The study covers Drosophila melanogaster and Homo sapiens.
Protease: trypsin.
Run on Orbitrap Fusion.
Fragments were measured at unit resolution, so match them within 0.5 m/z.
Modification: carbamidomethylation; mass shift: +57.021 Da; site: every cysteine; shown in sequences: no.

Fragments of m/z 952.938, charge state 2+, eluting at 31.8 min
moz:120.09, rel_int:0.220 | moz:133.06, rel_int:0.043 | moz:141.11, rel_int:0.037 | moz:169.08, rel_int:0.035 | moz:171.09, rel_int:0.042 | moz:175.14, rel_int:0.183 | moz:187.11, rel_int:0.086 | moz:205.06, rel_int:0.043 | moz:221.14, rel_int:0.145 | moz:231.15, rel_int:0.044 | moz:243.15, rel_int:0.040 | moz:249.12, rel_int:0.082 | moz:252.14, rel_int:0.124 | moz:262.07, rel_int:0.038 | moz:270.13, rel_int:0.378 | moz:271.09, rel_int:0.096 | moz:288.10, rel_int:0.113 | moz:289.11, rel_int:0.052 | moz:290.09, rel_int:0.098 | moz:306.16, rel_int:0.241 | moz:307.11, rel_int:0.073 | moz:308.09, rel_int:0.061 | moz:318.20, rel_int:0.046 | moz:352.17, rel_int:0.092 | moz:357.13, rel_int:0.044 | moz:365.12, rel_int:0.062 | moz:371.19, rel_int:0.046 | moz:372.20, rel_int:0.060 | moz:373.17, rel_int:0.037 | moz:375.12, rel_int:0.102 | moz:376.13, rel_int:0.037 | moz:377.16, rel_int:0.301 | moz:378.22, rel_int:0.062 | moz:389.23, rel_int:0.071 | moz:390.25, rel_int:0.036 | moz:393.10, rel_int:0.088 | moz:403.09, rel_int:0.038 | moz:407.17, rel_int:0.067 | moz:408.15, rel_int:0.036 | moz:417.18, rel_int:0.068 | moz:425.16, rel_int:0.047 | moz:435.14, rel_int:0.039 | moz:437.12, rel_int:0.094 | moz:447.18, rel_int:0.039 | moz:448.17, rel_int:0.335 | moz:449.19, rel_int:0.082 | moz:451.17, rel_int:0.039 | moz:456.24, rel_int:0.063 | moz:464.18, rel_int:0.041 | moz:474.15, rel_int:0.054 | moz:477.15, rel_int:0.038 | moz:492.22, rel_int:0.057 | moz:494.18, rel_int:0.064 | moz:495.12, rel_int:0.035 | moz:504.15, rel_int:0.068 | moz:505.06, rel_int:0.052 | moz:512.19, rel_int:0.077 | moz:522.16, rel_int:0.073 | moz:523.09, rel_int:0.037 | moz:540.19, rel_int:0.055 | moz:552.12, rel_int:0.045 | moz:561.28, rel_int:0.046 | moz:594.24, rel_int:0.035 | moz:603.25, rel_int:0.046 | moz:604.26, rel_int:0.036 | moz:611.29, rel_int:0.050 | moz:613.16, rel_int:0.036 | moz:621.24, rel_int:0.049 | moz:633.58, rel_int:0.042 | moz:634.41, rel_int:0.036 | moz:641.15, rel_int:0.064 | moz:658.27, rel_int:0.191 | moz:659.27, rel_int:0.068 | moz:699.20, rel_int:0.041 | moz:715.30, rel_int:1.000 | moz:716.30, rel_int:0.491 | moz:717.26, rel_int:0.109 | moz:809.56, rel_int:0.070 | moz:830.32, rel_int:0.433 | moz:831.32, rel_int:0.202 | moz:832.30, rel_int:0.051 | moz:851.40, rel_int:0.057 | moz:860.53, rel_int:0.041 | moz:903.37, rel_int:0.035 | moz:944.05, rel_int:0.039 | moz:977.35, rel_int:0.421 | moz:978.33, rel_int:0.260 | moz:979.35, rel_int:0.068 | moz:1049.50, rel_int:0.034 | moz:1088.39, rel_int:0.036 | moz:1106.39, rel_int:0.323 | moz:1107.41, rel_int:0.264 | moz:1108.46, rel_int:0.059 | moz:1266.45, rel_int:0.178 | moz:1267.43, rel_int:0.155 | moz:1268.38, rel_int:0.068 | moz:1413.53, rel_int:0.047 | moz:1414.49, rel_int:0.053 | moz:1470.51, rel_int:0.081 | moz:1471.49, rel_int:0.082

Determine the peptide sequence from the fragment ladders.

Neutral mass 1903.861 Da (precursor m/z 952.938, 2+).

y ladder (C-terminus first), start = water + proton (19.018):
y1 175.14: +156.12 = R
y2 306.16: +131.02 = M
y3 377.16: +71.00 = A
y4 448.17: +71.01 = A
y5 561.28: +113.11 = L/I
y6 658.27: +96.99 = P
y7 715.30: +57.03 = G
y8 830.32: +115.02 = D
y9 977.35: +147.03 = F
y10 1106.39: +129.04 = E
y11 1266.45: +160.06 = C(+57.02)
y12 1413.53: +147.08 = F
y13 1470.51: +56.98 = G
Mass difference, last y ion to MH+: 434.36 = a gap, left open

b series, reading in from the N-terminus, initial value a proton (1.007):
b 187.11: +186.10 = perhaps W, or A + D, or E + G, or S + V (order unknown)
b 288.10: +100.99 = T
b 435.14: +147.04 = F
b 492.22: +57.08 = G

Reading, N- to C-terminus: (186.10 Da)TFGFCEFDGPLAAMR (unresolved stretches are given as masses). Mass does not tell L from I, so L stands for either.

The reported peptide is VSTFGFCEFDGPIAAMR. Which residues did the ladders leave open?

VS accounts for the 186.10 gap (calc. 186.100).
Whole peptide: calculated 1903.860 Da, measured 1903.861.

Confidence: 0.99
Identified fragments: 715.30 [y7]; 716.30 [y7+i]; 830.32 [y8]; 977.35 [y9]; 270.13 [b3-18]; 448.17 [y4]; 1106.39 [y10]; 377.16 [y3]; 1107.41 [y10+i]; 978.33 [y9+i]; 306.16 [y2]; 120.09 [immonium F]; 831.32 [y8+i]; 658.27 [y6]; 175.14 [y1]; 1266.45 [y11]; 1267.43 [y11+i]; 288.10 [b3]; 187.11 [b2]; 1471.49 [y13+i]; 449.19 [y4+i]; 1470.51 [y13]; 659.27 [y6+i]; 417.18 [b4-18]; 407.17 [a4]; 378.22 [y3+i]; 492.22 [b5]; 474.15 [b5-18]; 611.29 [a6]; 621.24 [b6-18]; 1413.53 [y12]; 561.28 [y5]; 464.18 [a5]; 435.14 [b4]; 1088.39 [y10-18]; 903.37 [y16^2]; 169.08 [b2-18]